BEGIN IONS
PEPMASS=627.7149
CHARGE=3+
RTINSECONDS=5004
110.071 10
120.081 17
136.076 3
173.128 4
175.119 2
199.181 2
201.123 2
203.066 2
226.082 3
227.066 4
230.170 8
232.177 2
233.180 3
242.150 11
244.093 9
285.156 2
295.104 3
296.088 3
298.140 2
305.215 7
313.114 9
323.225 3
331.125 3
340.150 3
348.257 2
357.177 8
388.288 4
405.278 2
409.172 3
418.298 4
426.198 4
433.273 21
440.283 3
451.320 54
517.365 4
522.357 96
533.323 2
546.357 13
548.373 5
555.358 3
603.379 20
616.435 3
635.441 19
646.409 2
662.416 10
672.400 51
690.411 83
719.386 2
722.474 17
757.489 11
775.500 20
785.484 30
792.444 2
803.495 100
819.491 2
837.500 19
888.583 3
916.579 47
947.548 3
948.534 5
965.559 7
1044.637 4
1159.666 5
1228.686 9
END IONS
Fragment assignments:
173.128 → internal-SI-CO
201.123 → internal-SI
203.066 → internal-DS
242.150 → internal-LQ
244.093 → internal-QD
305.215 → intact tag
313.114 → internal-QDS-H2O
331.125 → internal-QDS
357.177 → internal-LQD
405.278 → a1
433.273 → b1
451.320 → y1
522.357 → y2
546.357 → b2
603.379 → b3
635.441 → y3
662.416 → a4
672.400 → b4-H2O
690.411 → b4
722.474 → y4
775.500 → a5
785.484 → b5-H2O
803.495 → b5
819.491 → y5-H2O
837.500 → y5
888.583 → a6
916.579 → b6
947.548 → y6-H2O
948.534 → y6-NH3
965.559 → y6
1044.637 → b7
1159.666 → b8
1228.686 → b9-H2O
Top candidate: (tmtpro)-QLGSILQDSLAK(tmtpro)
Conf.: 0.99
Runners-up: none
Mods: a TMTpro tag on the N-terminus and a TMTpro tag on K12
Formula: C71[13C]14H147N17[15N]4O25
Error: +0.0 ppm
Intensity explained: 85%
Backbone bonds with an ion: 11 of 11
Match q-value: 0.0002
Protein's organism: Rattus norvegicus
Measured neutral mass: 1880.123 Da
Order not shown by the fragments: none

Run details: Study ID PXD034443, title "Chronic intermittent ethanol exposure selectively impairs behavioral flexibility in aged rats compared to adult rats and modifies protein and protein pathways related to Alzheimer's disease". Derived from Rattus norvegicus. Sample conditions: material: hippocampus; time: young adult (8 weeks old at start); tmt mix: ethanol gavage and water gavage rats; fraction: 13. Digested with trypsin. The spectra were recorded on Q Exactive HF.